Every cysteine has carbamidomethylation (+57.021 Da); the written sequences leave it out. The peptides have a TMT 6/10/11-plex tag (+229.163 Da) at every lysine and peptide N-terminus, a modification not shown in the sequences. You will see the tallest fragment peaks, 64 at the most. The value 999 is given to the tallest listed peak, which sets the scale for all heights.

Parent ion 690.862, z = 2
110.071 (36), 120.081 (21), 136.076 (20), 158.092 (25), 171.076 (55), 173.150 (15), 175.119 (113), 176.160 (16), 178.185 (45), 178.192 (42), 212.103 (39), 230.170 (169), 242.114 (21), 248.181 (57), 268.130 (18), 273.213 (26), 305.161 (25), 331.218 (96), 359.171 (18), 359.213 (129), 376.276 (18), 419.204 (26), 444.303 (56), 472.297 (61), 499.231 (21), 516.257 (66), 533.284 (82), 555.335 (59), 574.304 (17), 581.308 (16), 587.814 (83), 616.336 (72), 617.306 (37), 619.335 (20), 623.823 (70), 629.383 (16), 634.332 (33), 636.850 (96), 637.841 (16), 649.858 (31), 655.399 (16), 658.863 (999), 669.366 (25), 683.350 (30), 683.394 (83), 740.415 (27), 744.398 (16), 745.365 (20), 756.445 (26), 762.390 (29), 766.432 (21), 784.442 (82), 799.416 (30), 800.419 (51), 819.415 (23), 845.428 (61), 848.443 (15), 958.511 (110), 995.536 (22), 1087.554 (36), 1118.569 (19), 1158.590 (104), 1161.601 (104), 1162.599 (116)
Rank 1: ELM[+15.9949]QTPNFR (prob. 0.99)
Mods: oxidation on M3
Elemental formula: C57[13C]4H98N15[15N]O18S
Monoisotopic mass: 1379.7070 Da
Share of listed intensity explained: 62%
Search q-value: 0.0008
Measured neutral mass: 1379.709 Da
Residues the ladder does not order: P6-F8
Identified fragments: 175.119 y1, 533.284 y4, 634.332 y5, 762.390 y6, 359.213 b1, 472.297 b2, 619.335 b3, 848.443 b5, 158.092 y1-NH3, 305.161 y2-NH3, 419.204 y3-NH3, 516.257 y4-NH3, 617.306 y5-NH3, 745.365 y6-NH3, 845.428 y7-CH4SO, 958.511 y8-CH4SO, 555.335 b3-CH4SO, 683.394 b4-CH4SO, 784.442 b5-CH4SO, 995.536 b7-CH4SO, 331.218 a1, 444.303 a2, 658.863 precursor-CH4SO 2+, 359.171 internal PNF, 120.081 imm(F), 230.170 whole tag

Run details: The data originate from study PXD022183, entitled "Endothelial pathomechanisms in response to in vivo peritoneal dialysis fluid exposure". The sample was taken from Homo sapiens. Peptides were produced with trypsin as the protease. The peptide ions were fragmented by HCD; the mass spectrometer was Q Exactive.